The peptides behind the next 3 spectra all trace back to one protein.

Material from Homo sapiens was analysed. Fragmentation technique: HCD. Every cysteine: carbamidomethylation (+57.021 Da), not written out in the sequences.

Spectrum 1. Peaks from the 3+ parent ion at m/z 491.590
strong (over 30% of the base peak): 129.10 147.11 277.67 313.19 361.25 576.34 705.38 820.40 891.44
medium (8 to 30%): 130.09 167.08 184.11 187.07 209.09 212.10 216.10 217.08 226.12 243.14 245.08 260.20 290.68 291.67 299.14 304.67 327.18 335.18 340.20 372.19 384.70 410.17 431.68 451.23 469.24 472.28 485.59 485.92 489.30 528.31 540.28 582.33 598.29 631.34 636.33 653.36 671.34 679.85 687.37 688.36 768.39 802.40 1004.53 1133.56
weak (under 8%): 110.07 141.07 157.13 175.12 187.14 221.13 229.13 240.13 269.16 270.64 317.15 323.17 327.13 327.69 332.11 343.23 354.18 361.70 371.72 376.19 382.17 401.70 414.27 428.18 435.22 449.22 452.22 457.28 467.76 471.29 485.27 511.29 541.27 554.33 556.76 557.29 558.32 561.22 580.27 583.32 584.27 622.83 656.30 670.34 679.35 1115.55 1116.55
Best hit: PNKELADESQTLK, probability 0.90
Marked peaks: 147.11 is y1; 260.20 is y2; 361.25 is y3; 489.30 is y4; 576.34 is y5; 705.38 is y6; 820.40 is y7; 891.44 is y8; 1004.53 is y9; 1133.56 is y10; 631.34 is y11 2+; 688.36 is y12 2+; 212.10 is b2; 340.20 is b3; 469.24 is b4; 291.67 is b5 2+; 653.36 is b6; 327.18 is b6 2+; 768.39 is b7; 384.70 is b7 2+; 449.22 is b8 2+; 556.76 is b10 2+; 129.10 is y1-H2O; 130.09 is y1-NH3; 343.23 is y3-H2O; 471.29 is y4-H2O; 472.28 is y4-NH3; 558.32 is y5-H2O; 687.37 is y6-H2O; 802.40 is y7-H2O; 401.70 is y7-H2O 2+; 1115.55 is y10-H2O; 1116.55 is y10-NH3; 679.35 is y12-H2O 2+; 679.85 is y12-NH3 2+; 323.17 is b3-NH3; 451.23 is b4-H2O; 452.22 is b4-NH3; 226.12 is b4-H2O 2+; 376.19 is b7-NH3 2+; 598.29 is b11-H2O 2+; 184.11 is a2; 485.59 is prec-H2O 3+; 485.92 is prec-NH3 3+; 187.07 is AD internal; 216.10 is SQ internal; 217.08 is ES internal; 243.14 is NK internal; 245.08 is DE internal; 299.14 is SQT-H2O internal; 317.15 is SQT internal; 332.11 is DES internal; 354.18 is NKE-H2O internal; 372.19 is NKE internal; 485.27 is NKEL internal

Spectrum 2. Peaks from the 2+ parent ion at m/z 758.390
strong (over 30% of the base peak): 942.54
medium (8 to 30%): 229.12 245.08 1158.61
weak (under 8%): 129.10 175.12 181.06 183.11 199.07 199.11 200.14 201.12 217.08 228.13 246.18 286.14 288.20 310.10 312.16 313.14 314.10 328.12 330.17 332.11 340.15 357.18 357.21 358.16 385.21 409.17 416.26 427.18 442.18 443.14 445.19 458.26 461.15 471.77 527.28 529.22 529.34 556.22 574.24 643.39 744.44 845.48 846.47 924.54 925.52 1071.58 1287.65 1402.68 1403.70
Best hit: IDESEPTTNIQIR, probability 0.99
Marked peaks: 175.12 is y1; 288.20 is y2; 416.26 is y3; 529.34 is y4; 643.39 is y5; 744.44 is y6; 845.48 is y7; 942.54 is y8; 471.77 is y8 2+; 1071.58 is y9; 1158.61 is y10; 1287.65 is y11; 1402.68 is y12; 229.12 is b2; 358.16 is b3; 445.19 is b4; 574.24 is b5; 925.52 is y8-NH3; 527.28 is y9-H2O 2+; 340.15 is b3-H2O; 427.18 is b4-H2O; 556.22 is b5-H2O; 201.12 is a2; 330.17 is a3; 199.07 is ES-H2O internal; 199.11 is PT internal; 200.14 is NI-CO internal; 217.08 is ES internal; 228.13 is NI internal; 245.08 is DE internal; 314.10 is DES-H2O internal; 332.11 is DES internal; 461.15 is DESE internal

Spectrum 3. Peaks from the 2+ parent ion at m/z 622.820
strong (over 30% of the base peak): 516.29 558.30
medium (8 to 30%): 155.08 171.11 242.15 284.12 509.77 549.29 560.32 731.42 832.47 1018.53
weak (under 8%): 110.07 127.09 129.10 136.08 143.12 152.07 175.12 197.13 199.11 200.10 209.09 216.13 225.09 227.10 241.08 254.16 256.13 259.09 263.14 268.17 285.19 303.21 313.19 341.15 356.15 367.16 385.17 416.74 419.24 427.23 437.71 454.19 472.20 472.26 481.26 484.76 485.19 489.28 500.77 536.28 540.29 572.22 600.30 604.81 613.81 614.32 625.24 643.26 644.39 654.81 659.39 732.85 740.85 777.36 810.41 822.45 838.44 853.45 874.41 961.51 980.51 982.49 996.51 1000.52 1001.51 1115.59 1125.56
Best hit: [Acetyl]-SPGETSKPRPF, probability 0.99
Marked peaks: 263.14 is y2; 419.24 is y3; 516.29 is y4; 644.39 is y5; 731.42 is y6; 832.47 is y7; 416.74 is y7 2+; 961.51 is y8; 481.26 is y8 2+; 1018.53 is y9; 509.77 is y9 2+; 1115.59 is y10; 558.30 is y10 2+; 227.10 is b2; 284.12 is b3; 982.49 is b9; 1000.52 is y9-H2O; 1001.51 is y9-NH3; 500.77 is y9-H2O 2+; 549.29 is y10-H2O 2+; 209.09 is b2-H2O; 199.11 is a2; 256.13 is a3; 613.81 is prec-H2O 2+; 127.09 is PG-CO internal; 155.08 is PG internal; 216.13 is SK internal; 254.16 is PR internal; 313.19 is SKP internal; 385.17 is PGET internal; 472.20 is PGETS internal; 600.30 is PGETSK internal; 614.32 is prec-H2O 2+ isotope

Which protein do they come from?
NSFL1 cofactor p47 (NSFL1C, Q9UNZ2).

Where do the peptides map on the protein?
SPGETSKPRPF (140-150), IDESEPTTNIQIR (289-301), PNKELADESQTLK (344-356).

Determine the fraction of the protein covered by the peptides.
Covered: 37 of 370 residues = 10%.